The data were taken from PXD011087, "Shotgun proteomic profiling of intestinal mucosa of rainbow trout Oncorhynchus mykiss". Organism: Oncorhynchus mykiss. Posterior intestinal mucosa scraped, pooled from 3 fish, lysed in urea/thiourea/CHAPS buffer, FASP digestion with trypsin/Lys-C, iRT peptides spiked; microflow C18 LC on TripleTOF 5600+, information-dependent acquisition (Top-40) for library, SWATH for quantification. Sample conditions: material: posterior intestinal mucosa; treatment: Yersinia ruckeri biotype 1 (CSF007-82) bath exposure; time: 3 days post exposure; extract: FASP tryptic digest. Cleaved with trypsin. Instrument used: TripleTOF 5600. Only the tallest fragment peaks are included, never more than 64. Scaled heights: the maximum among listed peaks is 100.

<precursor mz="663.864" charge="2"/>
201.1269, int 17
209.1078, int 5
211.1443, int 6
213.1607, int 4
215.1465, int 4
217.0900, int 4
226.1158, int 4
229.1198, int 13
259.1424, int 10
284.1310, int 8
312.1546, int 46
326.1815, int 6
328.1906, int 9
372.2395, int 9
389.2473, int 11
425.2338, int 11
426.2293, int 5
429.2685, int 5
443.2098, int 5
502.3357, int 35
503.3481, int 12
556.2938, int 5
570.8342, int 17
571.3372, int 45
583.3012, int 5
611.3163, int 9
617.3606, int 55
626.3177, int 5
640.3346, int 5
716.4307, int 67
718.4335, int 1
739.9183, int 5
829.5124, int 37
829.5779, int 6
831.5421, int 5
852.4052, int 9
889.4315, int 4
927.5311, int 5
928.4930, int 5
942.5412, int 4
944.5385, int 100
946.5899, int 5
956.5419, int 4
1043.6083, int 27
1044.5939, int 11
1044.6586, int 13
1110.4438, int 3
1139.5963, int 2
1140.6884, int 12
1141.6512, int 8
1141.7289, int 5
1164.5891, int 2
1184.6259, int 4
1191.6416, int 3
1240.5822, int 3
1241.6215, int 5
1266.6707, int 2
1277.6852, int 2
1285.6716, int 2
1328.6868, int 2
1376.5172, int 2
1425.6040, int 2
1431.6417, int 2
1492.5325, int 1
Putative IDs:
* ADPVDLVDILTR: very high, 99%
Theoretical neutral mass: 1325.7191 Da | Bond coverage: 8 of 11 | Source protein: Apoptosis-associated speck-like protein containing a CARD (ASC, C1BFI3) | Residues: 45-56 | Protein's organism: Oncorhynchus mykiss
Peak identities: 389.2473: y3, 502.3357: y4, 617.3606: y5, 716.4307: y6, 829.5124: y7, 944.5385: y8, 1043.6083: y9, 570.8342: y10 2+, 259.1424: y2-NH3, 213.1607: int. LV, 229.1198: int. DL, 312.1546: int. DPV, 443.2098: int. DLVD